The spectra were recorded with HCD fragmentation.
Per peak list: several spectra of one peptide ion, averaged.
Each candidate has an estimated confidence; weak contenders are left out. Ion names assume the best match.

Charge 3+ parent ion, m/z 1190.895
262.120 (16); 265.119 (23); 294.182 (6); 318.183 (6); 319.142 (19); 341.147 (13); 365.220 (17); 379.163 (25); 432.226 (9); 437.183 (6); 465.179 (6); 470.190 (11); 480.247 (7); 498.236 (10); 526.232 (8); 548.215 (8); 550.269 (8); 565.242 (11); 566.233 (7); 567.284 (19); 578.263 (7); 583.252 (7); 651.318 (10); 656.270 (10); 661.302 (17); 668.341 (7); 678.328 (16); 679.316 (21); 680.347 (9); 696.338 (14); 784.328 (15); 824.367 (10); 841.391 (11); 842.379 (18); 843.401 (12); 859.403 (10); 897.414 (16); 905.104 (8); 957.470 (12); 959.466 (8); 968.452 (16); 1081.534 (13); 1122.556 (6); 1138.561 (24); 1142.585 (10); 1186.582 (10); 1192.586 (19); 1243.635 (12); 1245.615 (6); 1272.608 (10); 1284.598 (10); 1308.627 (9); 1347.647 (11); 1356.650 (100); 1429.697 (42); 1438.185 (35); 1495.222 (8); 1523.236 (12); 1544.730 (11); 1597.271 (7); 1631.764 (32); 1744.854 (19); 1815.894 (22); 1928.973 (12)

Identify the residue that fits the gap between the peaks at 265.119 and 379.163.
The distance between the peaks is 114.044, which fits the residue mass of asparagine (N), 114.043.

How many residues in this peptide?
The peptide has 32 residues.

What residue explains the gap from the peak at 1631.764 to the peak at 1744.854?
The gap amounts to 113.090; the matching residue is leucine or isoleucine (L/I) at residue mass 113.084.

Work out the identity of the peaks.
  294.18 y2+ +FK
  365.22 y3+ +A
  480.25 y4+ +D
  567.28 y5+ +S
  957.47 y8+ +NYL
  1142.59 y10+ +GK
  1243.64 y11+ +T
  1429.70 y13+ +GE
  1544.73 y14+ +D
  1631.76 y15+ +S
  1744.85 y16+ +L
  1815.89 y17+ +A
  1928.97 y18+ +L
  1186.58 y21++ +EWQ
  1272.61 y23++ +GD
  1356.65 y25++ +PA
  1438.19 y26++ +Y
  1523.24 y28++ +GL
  265.12 b2+ +TY
  379.16 b3+ +N
  526.23 b4+ +F
  583.25 b5+ +G
  696.34 b6+ +L
  859.40 b7+ +Y
  1347.65 y25-H2O++
  565.24 b5-H2O+
  566.23 b5-NH3+
  678.33 b6-H2O+
  679.32 b6-NH3+
  841.39 b7-H2O+
  842.38 b7-NH3+
  498.24 a4+
  668.34 a6+
  262.12 int. NF
  318.18 int. FGL
  319.14 int. NFG
  341.15 int. PAGD
  432.23 int. NFGL
  470.19 int. PAGDE
  656.27 int. PAGDEW

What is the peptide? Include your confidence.
TYNFGLYPAGDEWQLALSDGETGKNYLSDAFK (secure, 99%)

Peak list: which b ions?
b2, b3, b4, b5, b6 and b7.

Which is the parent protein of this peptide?
Maltose/maltodextrin transport system permease protein MalF (malF, P02916), residues 119 to 150.